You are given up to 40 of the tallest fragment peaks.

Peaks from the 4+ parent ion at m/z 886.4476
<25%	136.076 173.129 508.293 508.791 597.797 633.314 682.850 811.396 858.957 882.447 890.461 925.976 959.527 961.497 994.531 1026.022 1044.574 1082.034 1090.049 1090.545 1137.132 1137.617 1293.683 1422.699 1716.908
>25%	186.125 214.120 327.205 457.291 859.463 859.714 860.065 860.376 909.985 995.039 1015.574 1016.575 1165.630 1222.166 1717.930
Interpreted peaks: 173.13 (a2); 597.80 (b11++); 633.31 (b12++); 682.85 (b13++); 811.40 (b15++); 882.45 (b17++); 890.46 (y15++); 925.98 (y16++); 961.50 (y17++); 1026.02 (y18++); 1090.05 (y19++); 1090.55 (y19++ iso1)
ID: SLDQAVKEHDAAVQEAAQIEAQLDQDKLDHAR
Certainty: 60%
Not ruled out: something unlisted (40%)

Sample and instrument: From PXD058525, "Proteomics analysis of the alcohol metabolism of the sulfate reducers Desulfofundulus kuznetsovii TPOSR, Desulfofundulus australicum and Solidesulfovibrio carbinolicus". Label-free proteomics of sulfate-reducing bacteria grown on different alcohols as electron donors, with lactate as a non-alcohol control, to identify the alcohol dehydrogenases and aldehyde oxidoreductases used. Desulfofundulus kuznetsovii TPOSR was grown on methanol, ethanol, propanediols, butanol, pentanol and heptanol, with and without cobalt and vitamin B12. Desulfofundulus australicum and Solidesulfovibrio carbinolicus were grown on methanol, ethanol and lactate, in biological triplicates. Sample conditions: material: cells; genotype: wild type; treatment: electron donor: methanol; dose: 20 mM; medium: sulfate basal medium with cobalt and vitamin B12; time: mid-exponential phase. The proteins were cleaved with trypsin. Instrument: Orbitrap Exploris 480 (fragmentation by HCD).